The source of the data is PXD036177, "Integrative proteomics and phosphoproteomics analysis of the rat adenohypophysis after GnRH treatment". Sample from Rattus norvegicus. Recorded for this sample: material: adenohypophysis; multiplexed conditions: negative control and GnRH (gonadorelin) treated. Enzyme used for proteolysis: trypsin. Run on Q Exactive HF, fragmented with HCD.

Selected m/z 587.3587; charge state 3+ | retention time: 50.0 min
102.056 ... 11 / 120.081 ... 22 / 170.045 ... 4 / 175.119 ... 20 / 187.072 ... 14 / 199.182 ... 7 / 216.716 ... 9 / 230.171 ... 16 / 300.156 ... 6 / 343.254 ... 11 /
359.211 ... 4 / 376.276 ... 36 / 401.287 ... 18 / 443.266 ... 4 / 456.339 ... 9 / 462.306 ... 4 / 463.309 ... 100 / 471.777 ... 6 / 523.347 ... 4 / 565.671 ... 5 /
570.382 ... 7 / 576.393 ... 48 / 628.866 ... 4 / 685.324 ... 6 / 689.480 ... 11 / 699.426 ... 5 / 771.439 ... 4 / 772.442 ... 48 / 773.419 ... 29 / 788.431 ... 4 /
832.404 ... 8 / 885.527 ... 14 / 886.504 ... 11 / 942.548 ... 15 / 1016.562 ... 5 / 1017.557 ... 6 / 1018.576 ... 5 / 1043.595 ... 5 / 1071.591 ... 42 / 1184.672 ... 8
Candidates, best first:
#1 [TMT6plex]-LLNSDLGELISK[TMT6plex] (prob. 99%)
Formula: C73[13C]8H140N16[15N]2O24
Share of listed intensity explained: 67%
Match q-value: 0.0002
Precursor neutral mass: 1759.054 Da
What each peak is:
y2 463.31
b5 772.44
y3 576.39
b8 1071.59
y1 376.28
whole tag 230.17
b7 942.55
b6 885.53
internal-GE 187.07
immonium E 102.06
y4 689.48
b1 343.25
b2 456.34
b9 1184.67
b3 570.38
internal-LGE 300.16
a8 1043.60